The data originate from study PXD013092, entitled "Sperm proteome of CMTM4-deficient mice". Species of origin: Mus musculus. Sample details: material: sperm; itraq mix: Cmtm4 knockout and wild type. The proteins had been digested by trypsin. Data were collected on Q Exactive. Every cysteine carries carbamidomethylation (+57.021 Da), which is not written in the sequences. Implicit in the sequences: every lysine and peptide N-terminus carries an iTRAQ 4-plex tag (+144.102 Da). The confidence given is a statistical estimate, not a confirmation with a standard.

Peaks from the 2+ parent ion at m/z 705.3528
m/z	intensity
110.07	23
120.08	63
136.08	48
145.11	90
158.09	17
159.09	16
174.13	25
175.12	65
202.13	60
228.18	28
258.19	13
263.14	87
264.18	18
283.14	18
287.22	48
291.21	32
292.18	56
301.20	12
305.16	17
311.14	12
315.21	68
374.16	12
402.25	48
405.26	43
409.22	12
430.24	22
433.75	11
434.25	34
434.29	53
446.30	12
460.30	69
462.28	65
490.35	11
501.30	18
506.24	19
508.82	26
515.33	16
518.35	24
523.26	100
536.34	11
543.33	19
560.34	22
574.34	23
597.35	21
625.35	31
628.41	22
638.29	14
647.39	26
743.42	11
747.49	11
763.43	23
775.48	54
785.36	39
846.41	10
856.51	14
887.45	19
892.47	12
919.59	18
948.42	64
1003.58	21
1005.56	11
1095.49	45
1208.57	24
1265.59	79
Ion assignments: y4 523.26, cleaved tag 145.11, b2 315.21, b3 462.28, y1 175.12, y7 948.42, Imm-F 120.08, b1 202.13, a3 434.29, Imm-Y 136.08, a2 287.22, y8 1095.49, y6 785.36, b4 625.35, a1 174.13, y9 1208.57, a4 597.35, b6 887.45, y4-NH3 506.24, y2-NH3 305.16, y1-NH3 158.09, y5 638.29, y3 409.22, y5-NH3++ 311.14
Ranked matches:
#1 GLFYFDNSFR | 99%
Modified residues: only the fixed ones
Elemental formula: C65[13C]3H92N15[15N]O17
Monoisotopic mass: 1408.6897 Da
Mass error: +0.9 ppm
Matched intensity: 50%
Bonds covered: 8 of 9
From protein: U5 small nuclear ribonucleoprotein 200 kDa helicase (Snrnp200, Q6P4T2)
Position in protein: 672-681
Organism: Mus musculus
Precursor neutral mass: 1408.691 Da
Residues the ladder does not order: S8-F9